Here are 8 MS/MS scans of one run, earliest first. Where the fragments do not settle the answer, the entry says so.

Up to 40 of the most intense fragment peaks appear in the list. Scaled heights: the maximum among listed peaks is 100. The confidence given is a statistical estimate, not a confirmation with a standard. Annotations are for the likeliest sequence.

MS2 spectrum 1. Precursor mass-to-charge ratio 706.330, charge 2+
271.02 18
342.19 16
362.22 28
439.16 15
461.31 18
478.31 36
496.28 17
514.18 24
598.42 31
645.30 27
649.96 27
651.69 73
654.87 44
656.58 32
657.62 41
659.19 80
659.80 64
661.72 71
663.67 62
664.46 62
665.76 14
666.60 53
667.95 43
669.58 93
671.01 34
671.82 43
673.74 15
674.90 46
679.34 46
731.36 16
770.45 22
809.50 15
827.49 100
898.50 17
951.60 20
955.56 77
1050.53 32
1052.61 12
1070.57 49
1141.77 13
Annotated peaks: 362.22 = y4 | 461.31 = y5 +V | 598.42 = y6 +H | 669.58 = y7 +A | 770.45 = y8 +T | 827.49 = y9 +G | 898.50 = y10 +A | 955.56 = y11 +G | 478.31 = y11++ | 1070.57 = y12 +D | 1141.77 = y13 +A | 271.02 = b2 +[+27.9949]-NQ | 342.19 = b3 +A | 514.18 = b5 +DG | 951.60 = b10 | 1050.53 = b11 +V | 809.50 = y9-H2O | 1052.61 = y12-H2O | 439.16 = b4-H2O | 496.28 = b5-H2O
Putative peptide: [+27.9949]-NQADGAGTAHVSAGK
How sure: 0.85
Competing matches: none found
Chemical formula: C56H90N20O23 | Intensity explained: 42% | Order taken from the database: N1-Q2, S12-K15

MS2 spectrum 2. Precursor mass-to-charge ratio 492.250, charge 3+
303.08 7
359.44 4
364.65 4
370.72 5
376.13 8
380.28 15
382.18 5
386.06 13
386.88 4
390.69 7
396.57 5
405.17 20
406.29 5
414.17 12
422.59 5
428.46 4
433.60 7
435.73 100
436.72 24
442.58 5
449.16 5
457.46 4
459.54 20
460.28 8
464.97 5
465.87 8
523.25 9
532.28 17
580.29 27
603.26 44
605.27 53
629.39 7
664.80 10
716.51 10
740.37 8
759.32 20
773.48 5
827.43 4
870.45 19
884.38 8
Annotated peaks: 532.28 = y5 | 603.26 = y6 +A | 716.51 = y7 +L | 773.48 = y8 +G | 870.45 = y9 +P | 435.73 = y9++ | 605.27 = b6 | 759.32 = b8 +PG | 380.28 = b8++ | 629.39 = b13++ | 664.80 = b14++ +A | 449.16 = a5
Putative peptide: HT[-18.0106]QGAQPGLADQAAK
How sure: 0.85
Competing matches: none found
Chemical formula: C62H99N21O21 | Intensity explained: 55% | Order taken from the database: H1-Q6, D11-A13

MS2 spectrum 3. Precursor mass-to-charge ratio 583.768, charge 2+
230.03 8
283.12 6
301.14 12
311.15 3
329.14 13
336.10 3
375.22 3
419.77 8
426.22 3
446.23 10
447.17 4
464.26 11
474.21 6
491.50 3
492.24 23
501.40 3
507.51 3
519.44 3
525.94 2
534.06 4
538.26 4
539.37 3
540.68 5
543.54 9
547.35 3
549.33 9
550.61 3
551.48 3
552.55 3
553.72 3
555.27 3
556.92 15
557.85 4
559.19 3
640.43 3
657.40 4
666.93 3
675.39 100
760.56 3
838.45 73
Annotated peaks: 675.39 = y7 | 838.45 = y8 +Y | 419.77 = y8++ | 230.03 = b3 +N[+0.9840]GG | 329.14 = b4 +V | 492.24 = b5 +Y | 657.40 = y7-H2O | 311.15 = b4-H2O | 474.21 = b5-H2O | 301.14 = a4 | 464.26 = a5
Putative peptide: N[+0.9840]GGVYPGTSGEK
How sure: 0.85
Competing matches: none found
Chemical formula: C49H75N13O20 | Intensity explained: 68% | Order taken from the database: N1-G3, P6-K12

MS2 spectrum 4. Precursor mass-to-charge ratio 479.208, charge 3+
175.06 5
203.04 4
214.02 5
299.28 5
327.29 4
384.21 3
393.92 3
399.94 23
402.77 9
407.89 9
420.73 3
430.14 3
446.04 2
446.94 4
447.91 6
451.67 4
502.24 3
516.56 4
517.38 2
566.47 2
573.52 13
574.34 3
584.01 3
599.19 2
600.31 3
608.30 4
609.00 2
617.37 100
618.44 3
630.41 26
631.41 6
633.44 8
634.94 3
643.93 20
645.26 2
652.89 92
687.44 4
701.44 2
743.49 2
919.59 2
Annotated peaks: 502.24 = y4 | 630.41 = y5 +Q | 402.77 = y6++ +C[+71.0371] | 573.52 = y9++ +NLD | 617.37 = y10++ +S | 652.89 = y11++ +A | 203.04 = b2 +MA | 645.26 = b11++ | 643.93 = y11-H2O++ | 175.06 = a2 | 631.41 = y5 isotope
Putative peptide: MASNLDC[+71.0371]QMSHK
How sure: 0.70
Competing matches: none found

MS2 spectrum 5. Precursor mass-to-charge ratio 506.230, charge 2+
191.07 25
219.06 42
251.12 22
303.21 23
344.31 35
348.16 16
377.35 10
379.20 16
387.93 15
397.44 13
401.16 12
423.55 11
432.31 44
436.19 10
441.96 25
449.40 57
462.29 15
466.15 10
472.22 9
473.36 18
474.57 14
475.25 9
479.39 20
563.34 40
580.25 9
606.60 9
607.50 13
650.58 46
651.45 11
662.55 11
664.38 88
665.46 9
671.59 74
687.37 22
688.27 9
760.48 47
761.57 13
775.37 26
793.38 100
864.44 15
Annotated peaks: 303.21 = y2 +QR | 432.31 = y3 +E | 563.34 = y4 +M | 664.38 = y5 +T | 793.38 = y6 +Q[+0.9840] | 397.44 = y6++ | 864.44 = y7 +A | 219.06 = b2 +FA | 348.16 = b3 +Q[+0.9840] | 580.25 = b5 +TM | 775.37 = y6-H2O | 191.07 = a2 | 665.46 = y5 isotope
Putative peptide: FAQ[+0.9840]TMEQR
How sure: 0.99
Competing matches: none found
Chemical formula: C42H66N12O15S | Intensity explained: 44% | Order taken from the database: Q7-R8

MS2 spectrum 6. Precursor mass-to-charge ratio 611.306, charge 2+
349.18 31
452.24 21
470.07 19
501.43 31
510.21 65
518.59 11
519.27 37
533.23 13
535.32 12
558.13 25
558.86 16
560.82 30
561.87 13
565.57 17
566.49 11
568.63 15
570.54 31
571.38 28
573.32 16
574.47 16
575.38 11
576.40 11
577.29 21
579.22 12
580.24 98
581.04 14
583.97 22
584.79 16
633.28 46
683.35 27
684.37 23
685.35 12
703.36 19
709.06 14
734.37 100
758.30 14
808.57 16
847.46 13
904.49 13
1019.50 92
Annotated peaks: 349.18 = y3 +SSR | 519.27 = y5 +GL | 633.28 = y6 +N | 734.37 = y7 +T | 847.46 = y8 +L | 904.49 = y9 +G | 1019.50 = y10 +N[+0.9840] | 510.21 = y10++ | 560.82 = y11++ +T | 703.36 = b7
Putative peptide: TTN[+0.9840]GLTNGLSSR
How sure: 0.99
Competing matches: none found
Chemical formula: C48H84N16O21 | Intensity explained: 42% | Order taken from the database: G8-L9, S10-R12

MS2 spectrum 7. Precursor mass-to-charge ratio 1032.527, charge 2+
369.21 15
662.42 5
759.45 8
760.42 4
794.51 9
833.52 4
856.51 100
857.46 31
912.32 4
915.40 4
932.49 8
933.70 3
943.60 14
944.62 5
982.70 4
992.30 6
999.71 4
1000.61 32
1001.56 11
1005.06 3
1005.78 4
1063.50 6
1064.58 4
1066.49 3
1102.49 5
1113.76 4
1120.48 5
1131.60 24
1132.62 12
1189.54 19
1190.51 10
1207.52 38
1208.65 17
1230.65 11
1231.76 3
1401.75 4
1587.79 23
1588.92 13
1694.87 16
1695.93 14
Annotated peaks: 369.21 = y3 +PPR | 662.42 = y6 +PPV | 759.45 = y7 +P | 856.51 = y8 +P | 943.60 = y9 +S | 1000.61 = y10 +G | 1131.60 = y11 +M | 1230.65 = y12 +V | 1587.79 = y15 +PEM | 794.51 = y15++ | 833.52 = b7 | 932.49 = b8 +V | 1063.50 = b9 +M | 1120.48 = b10 +G | 1207.52 = b11 +S | 1401.75 = b13 +PP | 1694.87 = b16 +PPV | 915.40 = b8-NH3 | 1102.49 = b10-H2O | 1189.54 = b11-H2O | 760.42 = y7 isotope | 857.46 = y8 isotope | 944.62 = y9 isotope | 1001.56 = y10 isotope | 1064.58 = b9 isotope | 1132.62 = y11 isotope | 1208.65 = b11 isotope | 1231.76 = y12 isotope | 1588.92 = y15 isotope | 1695.93 = b16 isotope
Putative peptide: FSQLPEMVMGSPPPPVPPR via the M+1 peak
How sure: 0.99
Competing matches: none found
Chemical formula: C94H147N23O25S2 | Intensity explained: 91% | Order taken from the database: F1-L4, P5-M7, P14-V16, P17-R19

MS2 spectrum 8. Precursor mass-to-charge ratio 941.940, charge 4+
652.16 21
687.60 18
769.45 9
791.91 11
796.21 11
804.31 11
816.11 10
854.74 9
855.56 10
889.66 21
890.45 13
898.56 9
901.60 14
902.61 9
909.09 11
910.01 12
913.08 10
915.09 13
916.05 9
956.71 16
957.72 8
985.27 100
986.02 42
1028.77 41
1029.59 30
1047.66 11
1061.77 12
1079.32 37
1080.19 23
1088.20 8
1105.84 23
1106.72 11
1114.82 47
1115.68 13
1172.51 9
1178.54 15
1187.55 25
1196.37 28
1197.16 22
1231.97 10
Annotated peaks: 956.71 = y17++ | 985.27 = y18++ +G | 1028.77 = y19++ +S | 1079.32 = y20++ +T | 1114.82 = y21++ +A | 1196.37 = y22++ +Y | 898.56 = b17++
Putative peptide: TLSMENIQSLNAAYATSGPM[+15.9949]YLSDHEGVASTTYPK via the M+1 peak
How sure: 0.40
Competing matches: TLSMEN[+0.9840]IQSLNAAYATSGPM[+15.9949]YLSDHEGVASTTYPK (0.10); TLSMENIQSLN[+0.9840]AAYATSGPM[+15.9949]YLSDHEGVASTTYPK (0.05)
The extra dalton could be deamidation or an isotope peak.

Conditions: The study covers Mus musculus and Rattus norvegicus. Experimental condition: material: brain membrane fraction; treatment: affinity purification with anti-NRX1A; method: Orbitrap Elite, CID top10. Protease: trypsin. Precursors were fragmented using CID. Expect fragment mass errors of up to 0.5 m/z.